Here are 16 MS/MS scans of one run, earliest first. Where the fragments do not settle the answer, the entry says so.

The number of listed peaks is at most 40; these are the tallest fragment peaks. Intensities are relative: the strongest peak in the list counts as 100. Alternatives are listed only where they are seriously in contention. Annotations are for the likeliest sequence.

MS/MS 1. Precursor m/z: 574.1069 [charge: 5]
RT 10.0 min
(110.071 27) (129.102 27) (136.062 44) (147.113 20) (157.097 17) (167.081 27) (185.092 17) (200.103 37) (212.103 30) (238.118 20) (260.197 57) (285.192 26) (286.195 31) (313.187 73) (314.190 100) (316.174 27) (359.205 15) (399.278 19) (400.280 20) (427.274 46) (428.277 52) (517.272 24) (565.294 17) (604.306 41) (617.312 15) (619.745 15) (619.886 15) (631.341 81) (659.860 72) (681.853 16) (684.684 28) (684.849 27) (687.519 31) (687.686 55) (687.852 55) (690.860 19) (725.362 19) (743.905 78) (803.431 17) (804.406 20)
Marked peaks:
m/z 147.113: y1 +K
m/z 631.341: y7
m/z 316.174: y7++
m/z 803.431: y9 +TA
m/z 690.860: y15++
m/z 129.102: b2++ +KK
m/z 659.860: b13++
m/z 743.905: b15++ +PA
m/z 681.853: y15-H2O++
Match: KKEEAPGNKPAPAPAPPASPQTAPASSAAK
Estimated confidence: 60%
Close rivals: none found

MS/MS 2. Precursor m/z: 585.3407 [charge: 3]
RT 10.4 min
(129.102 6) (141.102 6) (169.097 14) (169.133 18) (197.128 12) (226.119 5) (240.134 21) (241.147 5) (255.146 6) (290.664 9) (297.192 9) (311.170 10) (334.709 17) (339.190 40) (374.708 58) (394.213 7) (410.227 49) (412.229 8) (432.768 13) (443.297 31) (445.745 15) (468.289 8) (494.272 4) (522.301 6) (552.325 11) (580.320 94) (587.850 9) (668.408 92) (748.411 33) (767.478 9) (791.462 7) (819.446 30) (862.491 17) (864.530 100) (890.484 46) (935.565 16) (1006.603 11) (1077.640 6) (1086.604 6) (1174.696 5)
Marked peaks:
m/z 443.297: y4
m/z 668.408: y6 +PQ
m/z 334.709: y6++
m/z 767.478: y7 +V
m/z 864.530: y8 +P
m/z 432.768: y8++
m/z 935.565: y9 +A
m/z 468.289: y9++
m/z 1006.603: y10 +A
m/z 1077.640: y11 +A
m/z 1174.696: y12 +P
m/z 587.850: y12++
m/z 412.229: b4
m/z 255.146: b5++ +P
m/z 580.320: b6 +A
m/z 290.664: b6++
m/z 339.190: b7++ +P
m/z 748.411: b8 +A
m/z 374.708: b8++
m/z 819.446: b9 +A
m/z 410.227: b9++
m/z 890.484: b10 +A
m/z 445.745: b10++
m/z 494.272: b11++ +P
m/z 1086.604: b12 +V
m/z 129.102: y1-H2O
m/z 552.325: a6
m/z 862.491: a10
m/z 141.102: internal-AP-CO
m/z 169.097: internal-AP
m/z 169.133: internal-PV-CO
m/z 197.128: internal-PV
m/z 226.119: internal-PQ
m/z 240.134: internal-APA
m/z 297.192: internal-PAK
m/z 311.170: internal-APAA
m/z 522.301: internal-PQPAK
Match: RAPSPAPAAAPVPQPAKK
Estimated confidence: 99%
Close rivals: none found
Monoisotopic mass: 1752.9999 Da
Intensity explained: 98%
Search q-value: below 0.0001

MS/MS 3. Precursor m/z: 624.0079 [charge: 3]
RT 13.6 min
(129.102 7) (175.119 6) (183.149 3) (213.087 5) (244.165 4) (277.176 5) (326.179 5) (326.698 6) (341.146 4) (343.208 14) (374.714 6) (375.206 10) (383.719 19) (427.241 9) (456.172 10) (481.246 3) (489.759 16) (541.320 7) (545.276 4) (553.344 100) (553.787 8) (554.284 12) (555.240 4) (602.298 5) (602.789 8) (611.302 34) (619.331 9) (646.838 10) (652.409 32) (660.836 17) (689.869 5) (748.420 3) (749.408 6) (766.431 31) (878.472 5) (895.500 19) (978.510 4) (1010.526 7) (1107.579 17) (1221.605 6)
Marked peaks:
m/z 244.165: y2 +PK
m/z 689.869: y14++
m/z 129.102: y1-H2O
m/z 375.206: b3-H2O
Match: TYKVPENSPGGKGTPIPK
Estimated confidence: 60%
Close rivals: none found
Another precursor seems to contribute: VGRNPKNPDQDVPIPAR [z=3] - y1 175.119, y3 343.208, b4 427.241, y5 553.344, b7 766.431, y8 895.500, b9 978.510, y9 1010.526, y10 1107.579, b11 1221.605

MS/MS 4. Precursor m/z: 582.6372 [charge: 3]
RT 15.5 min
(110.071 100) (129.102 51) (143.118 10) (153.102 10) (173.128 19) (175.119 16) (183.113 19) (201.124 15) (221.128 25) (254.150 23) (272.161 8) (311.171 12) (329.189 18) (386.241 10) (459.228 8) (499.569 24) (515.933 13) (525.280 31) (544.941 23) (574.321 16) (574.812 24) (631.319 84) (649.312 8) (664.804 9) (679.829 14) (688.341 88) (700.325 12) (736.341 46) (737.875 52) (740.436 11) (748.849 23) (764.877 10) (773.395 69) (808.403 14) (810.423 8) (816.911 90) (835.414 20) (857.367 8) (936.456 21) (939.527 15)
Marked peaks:
m/z 175.119: y1 +R
m/z 525.280: y9++
m/z 631.319: y11++ +PD
m/z 688.341: y12++ +N
m/z 737.875: y13++ +V
m/z 773.395: y14++ +A
m/z 515.933: y14+++
m/z 816.911: y15++ +S
m/z 544.941: y15+++
m/z 201.124: b2 +LS
m/z 272.161: b3 +A
m/z 679.829: y12-NH3++
m/z 764.877: y14-NH3++
m/z 808.403: y15-NH3++
m/z 183.113: b2-H2O
m/z 254.150: b3-H2O
m/z 173.128: a2
m/z 311.171: internal-VNP
Match: LSAVNPDKMRGEVSSR
Estimated confidence: 90%
Close rivals: none found
Monoisotopic mass: 1744.8890 Da
Intensity explained: 56%
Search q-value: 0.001
Another precursor seems to contribute: GAVTVSTNMAGR [z=2] - y6 649.312, y7 736.341, y8 835.414, y9 936.456

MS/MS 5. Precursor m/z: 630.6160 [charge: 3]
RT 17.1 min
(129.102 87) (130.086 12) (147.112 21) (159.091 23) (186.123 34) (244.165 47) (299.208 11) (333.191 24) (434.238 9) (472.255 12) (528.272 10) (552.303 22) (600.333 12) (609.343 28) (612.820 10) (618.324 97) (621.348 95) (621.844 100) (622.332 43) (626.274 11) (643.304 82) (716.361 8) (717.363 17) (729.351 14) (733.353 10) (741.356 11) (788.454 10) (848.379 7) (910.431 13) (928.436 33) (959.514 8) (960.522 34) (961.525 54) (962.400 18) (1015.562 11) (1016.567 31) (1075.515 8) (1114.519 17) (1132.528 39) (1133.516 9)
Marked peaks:
m/z 729.351: y7
m/z 741.356: b7
Match: NNRGADLMSDSPAAAEDR
Estimated confidence: 60%
Close rivals: none found
Another precursor seems to contribute: KGINDDPSTWK [z=2] - y1 147.112, b2 186.123, b3 299.208, y2 333.191, y3 434.238, y5 618.324, b6 643.304, y6 733.353, y7 848.379, b9 928.436, b10 1114.519, y10 1132.528

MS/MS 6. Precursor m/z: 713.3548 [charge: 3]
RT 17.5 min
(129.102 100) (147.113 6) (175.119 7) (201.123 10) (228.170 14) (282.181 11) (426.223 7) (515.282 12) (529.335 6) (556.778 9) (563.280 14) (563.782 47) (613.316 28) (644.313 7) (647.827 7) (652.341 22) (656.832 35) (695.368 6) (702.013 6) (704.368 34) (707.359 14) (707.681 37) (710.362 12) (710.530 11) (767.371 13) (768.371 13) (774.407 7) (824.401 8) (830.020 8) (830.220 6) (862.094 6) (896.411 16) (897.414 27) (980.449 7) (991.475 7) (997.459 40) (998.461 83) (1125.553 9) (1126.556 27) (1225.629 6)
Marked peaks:
m/z 175.119: y1 +R
m/z 644.313: y11++
m/z 991.475: y17++
m/z 426.223: b7++
m/z 556.778: b9++ +FN
m/z 824.401: b14++
m/z 707.681: precursor-NH3+++
Match: RVSELHEFNPMLGHRGCR
Estimated confidence: 90%
Close rivals: none found
Monoisotopic mass: 2137.0422 Da
Intensity explained: 11%
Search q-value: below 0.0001
Another precursor seems to contribute: ISVKTEDGSYLGR [z=2] - b2 201.123, b5 529.335, y6 652.341, y7 767.371, y8 896.411, y9 997.459, y10 1125.553

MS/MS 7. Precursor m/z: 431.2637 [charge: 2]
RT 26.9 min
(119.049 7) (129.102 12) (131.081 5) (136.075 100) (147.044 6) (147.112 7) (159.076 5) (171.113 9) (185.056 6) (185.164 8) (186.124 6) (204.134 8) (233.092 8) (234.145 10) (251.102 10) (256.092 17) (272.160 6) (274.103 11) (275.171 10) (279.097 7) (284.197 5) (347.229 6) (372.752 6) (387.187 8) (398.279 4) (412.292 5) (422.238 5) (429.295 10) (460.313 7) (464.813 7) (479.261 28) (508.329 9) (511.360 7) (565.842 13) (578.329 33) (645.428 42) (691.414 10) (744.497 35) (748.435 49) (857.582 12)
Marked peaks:
m/z 147.112: y1 +K
m/z 204.134: y2 +G
m/z 275.171: y3 +A
m/z 422.238: y4 +F
m/z 479.261: y5 +G
m/z 578.329: y6 +V
m/z 691.414: y7 +I
m/z 748.435: y8 +G
m/z 171.113: b2 +IG
m/z 284.197: b3 +I
m/z 129.102: y1-H2O
m/z 186.124: y2-H2O
Match: IGIVGFAGK
Estimated confidence: 99%
Close rivals: none found
Monoisotopic mass: 860.5120 Da
Intensity explained: 33%
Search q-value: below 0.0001
Another precursor seems to contribute: YDSALVGKLISK [z=3] - y2 234.145, b2 279.097, y3 347.229, y4 460.313, y6 645.428, y7 744.497, y8 857.582

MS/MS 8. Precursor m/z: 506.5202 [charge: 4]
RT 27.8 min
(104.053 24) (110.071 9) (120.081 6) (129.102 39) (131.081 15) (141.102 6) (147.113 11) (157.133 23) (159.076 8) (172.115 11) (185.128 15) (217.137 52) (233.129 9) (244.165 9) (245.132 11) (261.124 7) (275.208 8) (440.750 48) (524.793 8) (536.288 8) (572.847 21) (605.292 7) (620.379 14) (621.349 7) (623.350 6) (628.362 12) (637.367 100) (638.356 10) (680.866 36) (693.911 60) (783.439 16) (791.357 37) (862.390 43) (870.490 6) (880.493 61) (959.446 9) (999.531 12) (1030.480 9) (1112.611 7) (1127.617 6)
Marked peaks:
m/z 147.113: y1 +K
m/z 244.165: y2 +P
m/z 620.379: y5 +FKT
m/z 783.439: y6 +Y
m/z 880.493: y7 +P
m/z 440.750: y7++
m/z 524.793: y9++ +PA
m/z 185.128: b2 +IA
m/z 129.102: y1-H2O
m/z 157.133: a2
m/z 536.288: internal-PYFK
m/z 120.081: immonium F
Match: IAGEVKDFDPAPYFKTPK
Estimated confidence: 90%
Close rivals: none found
Monoisotopic mass: 2022.0462 Da
Intensity explained: 32%
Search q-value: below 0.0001

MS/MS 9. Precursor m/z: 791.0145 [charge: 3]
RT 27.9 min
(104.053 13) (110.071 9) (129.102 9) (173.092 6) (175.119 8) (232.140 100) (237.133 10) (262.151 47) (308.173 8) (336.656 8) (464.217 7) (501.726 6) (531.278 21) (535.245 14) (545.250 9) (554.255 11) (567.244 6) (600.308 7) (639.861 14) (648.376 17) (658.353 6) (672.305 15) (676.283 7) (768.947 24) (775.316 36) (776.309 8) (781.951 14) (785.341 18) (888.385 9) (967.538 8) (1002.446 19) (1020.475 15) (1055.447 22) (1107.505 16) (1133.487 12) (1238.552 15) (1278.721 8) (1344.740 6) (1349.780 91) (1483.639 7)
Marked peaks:
m/z 175.119: y1 +R
m/z 262.151: y2 +S
m/z 464.217: y4 +SD
m/z 535.245: y5 +A
m/z 672.305: y6 +H
m/z 336.656: y6++
m/z 775.316: y7 +C
m/z 888.385: y8 +I
m/z 1002.446: y9 +N
m/z 501.726: y9++
m/z 1133.487: y10 +M
m/z 567.244: y10++
m/z 676.283: y12++ +SM
m/z 600.308: b6
m/z 1020.475: b10
m/z 1107.505: b11 +S
m/z 554.255: b11++
m/z 1238.552: b12 +M
m/z 1483.639: b14 +MN
m/z 1055.447: b20++
m/z 545.250: b11-H2O++
m/z 785.341: precursor-NH3+++
m/z 104.053: immonium M
m/z 110.071: immonium H
Match: GTIRGDFGTDSMMNICHASDSR
Estimated confidence: 99%
Close rivals: none found
Monoisotopic mass: 2370.0151 Da
Intensity explained: 49%
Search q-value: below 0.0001

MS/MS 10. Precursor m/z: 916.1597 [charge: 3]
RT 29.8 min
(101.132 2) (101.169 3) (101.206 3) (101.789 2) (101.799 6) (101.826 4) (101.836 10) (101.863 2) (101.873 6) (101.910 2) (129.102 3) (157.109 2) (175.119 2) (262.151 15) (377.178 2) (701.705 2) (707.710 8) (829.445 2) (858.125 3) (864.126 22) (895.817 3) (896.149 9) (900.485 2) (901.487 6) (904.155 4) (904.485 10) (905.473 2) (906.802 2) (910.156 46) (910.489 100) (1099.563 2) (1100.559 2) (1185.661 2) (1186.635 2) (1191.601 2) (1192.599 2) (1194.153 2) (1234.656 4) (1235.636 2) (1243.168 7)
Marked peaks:
m/z 175.119: y1 +R
m/z 262.151: y2 +S
m/z 377.178: y3 +D
m/z 1243.168: b22++
m/z 157.109: y1-H2O
m/z 900.485: y8-NH3
m/z 1234.656: b22-NH3++
m/z 910.156: precursor-H2O+++
m/z 910.489: precursor-NH3+++
Match: ALVQVDEASRSQLREFGLLTRDSR
Estimated confidence: 60%
Close rivals: none found

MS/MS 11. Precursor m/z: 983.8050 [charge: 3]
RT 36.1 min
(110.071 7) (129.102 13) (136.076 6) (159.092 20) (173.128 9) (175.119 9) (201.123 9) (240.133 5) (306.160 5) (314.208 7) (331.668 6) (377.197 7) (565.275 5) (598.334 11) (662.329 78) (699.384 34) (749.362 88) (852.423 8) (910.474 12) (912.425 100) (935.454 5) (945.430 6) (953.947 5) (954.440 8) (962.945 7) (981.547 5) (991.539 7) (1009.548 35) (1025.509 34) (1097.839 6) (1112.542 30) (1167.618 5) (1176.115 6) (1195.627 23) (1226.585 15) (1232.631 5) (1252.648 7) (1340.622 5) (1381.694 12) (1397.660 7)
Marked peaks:
m/z 175.119: y1 +R
m/z 306.160: y2 +M
m/z 377.197: y3 +A
m/z 565.275: y5 +ST
m/z 662.329: y6 +P
m/z 331.668: y6++
m/z 749.362: y7 +S
m/z 912.425: y8 +Y
m/z 1025.509: y9 +L
m/z 1112.542: y10 +S
m/z 1226.585: y11 +N
m/z 1340.622: y12 +N
m/z 1397.660: y13 +G
m/z 201.123: b2 +SL
m/z 314.208: b3 +L
m/z 598.334: b5 +FH
m/z 699.384: b6 +T
m/z 910.474: b8 +PN
m/z 1009.548: b9 +V
m/z 1195.627: b10 +W
m/z 1252.648: b11 +G
m/z 1381.694: b12 +E
m/z 962.945: b18++
m/z 991.539: b9-H2O
m/z 953.947: b18-H2O++
m/z 954.440: b18-NH3++
m/z 173.128: a2
m/z 981.547: a9
m/z 110.071: immonium H
m/z 136.076: immonium Y
m/z 159.092: immonium W
Match: SLLFHTPNVWGEGNGNNSLYSPSTAMR
Estimated confidence: 99%
Close rivals: none found
Monoisotopic mass: 2948.3875 Da
Intensity explained: 91%
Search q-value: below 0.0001

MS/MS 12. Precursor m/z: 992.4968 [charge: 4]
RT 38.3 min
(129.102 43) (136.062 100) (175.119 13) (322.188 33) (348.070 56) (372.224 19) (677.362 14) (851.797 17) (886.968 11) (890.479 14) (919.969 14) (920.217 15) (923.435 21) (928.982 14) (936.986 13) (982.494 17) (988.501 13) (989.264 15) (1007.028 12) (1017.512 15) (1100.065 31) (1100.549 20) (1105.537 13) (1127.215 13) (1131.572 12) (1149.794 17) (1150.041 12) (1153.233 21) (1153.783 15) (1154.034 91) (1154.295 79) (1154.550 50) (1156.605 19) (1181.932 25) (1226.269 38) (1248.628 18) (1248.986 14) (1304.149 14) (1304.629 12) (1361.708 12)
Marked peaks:
m/z 175.119: y1 +R
m/z 1017.512: y16++
m/z 1248.628: b12
m/z 1361.708: b13 +I
Match: KYPTVSEIGDSAITEDNLAGFLHEYMYRHGQLRR
Estimated confidence: 60%
Close rivals: none found

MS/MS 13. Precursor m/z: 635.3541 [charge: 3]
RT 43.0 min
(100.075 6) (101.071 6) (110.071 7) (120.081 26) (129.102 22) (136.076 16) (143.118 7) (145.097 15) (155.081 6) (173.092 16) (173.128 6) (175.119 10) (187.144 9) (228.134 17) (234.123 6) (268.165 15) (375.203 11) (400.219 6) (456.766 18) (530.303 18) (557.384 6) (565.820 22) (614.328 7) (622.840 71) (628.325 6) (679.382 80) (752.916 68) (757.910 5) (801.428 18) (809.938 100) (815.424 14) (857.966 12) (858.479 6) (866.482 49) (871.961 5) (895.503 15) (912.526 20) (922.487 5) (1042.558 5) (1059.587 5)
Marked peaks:
m/z 175.119: y1 +R
m/z 557.384: y4 +IRL
m/z 912.526: y7 +PEE
m/z 456.766: y7++
m/z 1059.587: y8 +F
m/z 530.303: y8++
m/z 565.820: y9++ +A
m/z 622.840: y10++ +N
m/z 679.382: y11++ +L
m/z 752.916: y12++ +F
m/z 809.938: y13++ +N
m/z 866.482: y14++ +L
m/z 173.092: b2 +AT
m/z 400.219: b4 +LN
m/z 895.503: y7-NH3
m/z 1042.558: y8-NH3
m/z 614.328: y10-NH3++
m/z 801.428: y13-NH3++
m/z 857.966: y14-NH3++
m/z 155.081: b2-H2O
m/z 268.165: b3-H2O
m/z 145.097: a2
m/z 228.134: internal-LN
m/z 375.203: internal-LNF
m/z 120.081: immonium F
Match: ATLNFLNAFPEEIRLR
Estimated confidence: 99%
Close rivals: none found
Monoisotopic mass: 1903.0316 Da
Intensity explained: 83%
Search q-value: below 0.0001

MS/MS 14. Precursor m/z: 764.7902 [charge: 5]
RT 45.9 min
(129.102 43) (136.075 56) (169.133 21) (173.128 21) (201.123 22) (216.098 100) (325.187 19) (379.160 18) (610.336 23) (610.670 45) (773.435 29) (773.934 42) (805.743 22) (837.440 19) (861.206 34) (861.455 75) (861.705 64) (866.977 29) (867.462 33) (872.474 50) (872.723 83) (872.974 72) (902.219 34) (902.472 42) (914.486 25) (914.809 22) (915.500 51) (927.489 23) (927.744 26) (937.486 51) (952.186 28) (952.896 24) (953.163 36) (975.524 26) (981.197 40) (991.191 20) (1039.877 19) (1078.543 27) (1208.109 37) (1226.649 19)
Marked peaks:
m/z 773.934: y13++
m/z 1208.109: y21++
m/z 805.743: y21+++
m/z 867.462: y23+++ +GK
m/z 953.163: y25+++ +WA
m/z 1039.877: y27+++ +FI
m/z 216.098: b2 +TN
m/z 379.160: b3 +Y
m/z 129.102: y1-H2O
m/z 201.123: y2-NH3
m/z 325.187: internal-PVQ
m/z 136.075: immonium Y
Match: TNYPVQFIWAGKPYPMDHGAIEIFNRLNDLTAK
Estimated confidence: 60%
Close rivals: none found

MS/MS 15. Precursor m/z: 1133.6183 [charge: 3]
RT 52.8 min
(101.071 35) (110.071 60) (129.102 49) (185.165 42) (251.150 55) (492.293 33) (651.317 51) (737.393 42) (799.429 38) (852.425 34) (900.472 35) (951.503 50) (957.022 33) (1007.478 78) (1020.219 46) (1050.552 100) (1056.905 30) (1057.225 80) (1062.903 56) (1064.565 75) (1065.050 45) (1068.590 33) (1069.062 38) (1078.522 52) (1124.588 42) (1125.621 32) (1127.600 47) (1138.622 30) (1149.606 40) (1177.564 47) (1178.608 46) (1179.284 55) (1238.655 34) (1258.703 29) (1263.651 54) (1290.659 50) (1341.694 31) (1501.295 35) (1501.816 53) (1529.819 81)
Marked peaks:
m/z 737.393: y7
m/z 852.425: y8 +D
m/z 951.503: y9 +V
m/z 1050.552: y10 +V
m/z 1149.606: y11 +V
m/z 1263.651: y12 +N
m/z 1258.703: y24++
m/z 1501.295: y29++
m/z 1529.819: y30++ +G
m/z 1062.903: y31+++ +Q
m/z 1124.588: b11
m/z 1068.590: b21++
m/z 1125.621: b22++ +N
m/z 185.165: a2
m/z 1127.600: precursor-H2O+++
m/z 101.071: immonium Q
Match: LVQGPCDAVKLLGNGTLTKNLNVVVDFVSASAR
Estimated confidence: 90%
Close rivals: none found
Monoisotopic mass: 3397.8392 Da
Intensity explained: 40%
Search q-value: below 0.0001

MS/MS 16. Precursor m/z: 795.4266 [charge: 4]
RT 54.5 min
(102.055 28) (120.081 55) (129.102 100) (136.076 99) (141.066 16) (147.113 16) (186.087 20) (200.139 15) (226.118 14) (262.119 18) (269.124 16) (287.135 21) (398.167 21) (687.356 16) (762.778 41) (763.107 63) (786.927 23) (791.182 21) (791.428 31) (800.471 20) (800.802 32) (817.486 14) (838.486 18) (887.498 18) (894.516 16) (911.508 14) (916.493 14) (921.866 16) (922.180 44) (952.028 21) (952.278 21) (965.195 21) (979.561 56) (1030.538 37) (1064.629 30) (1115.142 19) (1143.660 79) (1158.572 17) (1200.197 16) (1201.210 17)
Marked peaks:
m/z 147.113: y1 +K
m/z 894.516: y16++
m/z 979.561: y18++ +GL
m/z 1064.629: y20++ +GL
m/z 1115.142: y21++ +T
m/z 1143.660: y22++ +G
m/z 762.778: y22+++
m/z 1200.197: y23++ +L
m/z 800.471: y23+++
m/z 838.486: y24+++ +N
m/z 887.498: y25+++ +F
m/z 186.087: b3 +GGA
m/z 287.135: b4 +T
m/z 129.102: y1-H2O
m/z 269.124: b4-H2O
m/z 398.167: b5-H2O
m/z 791.182: precursor-NH3++++
m/z 262.119: internal-FN
m/z 102.055: immonium E
m/z 120.081: immonium F
m/z 763.107: y22+++ iso1
m/z 791.428: precursor-NH3++++ iso1
m/z 800.802: y23+++ iso1
Match: GGATECFNLGTGLGLSVREILETAEKVTGKK
Estimated confidence: 90%
Close rivals: none found
Monoisotopic mass: 3177.6704 Da
Intensity explained: 64%
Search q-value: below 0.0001

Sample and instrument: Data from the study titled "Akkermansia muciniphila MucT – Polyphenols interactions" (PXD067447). The sample analysed here came from Akkermansia muciniphila ATCC BAA-835. The sample: strain: MucT (ATCC BAA-835); material: cells; medium: basal medium; treatment: vehicle control; time: 21 h. The protease used was trypsin. The peptide ions were fragmented by HCD; the mass spectrometer was Orbitrap Exploris 480.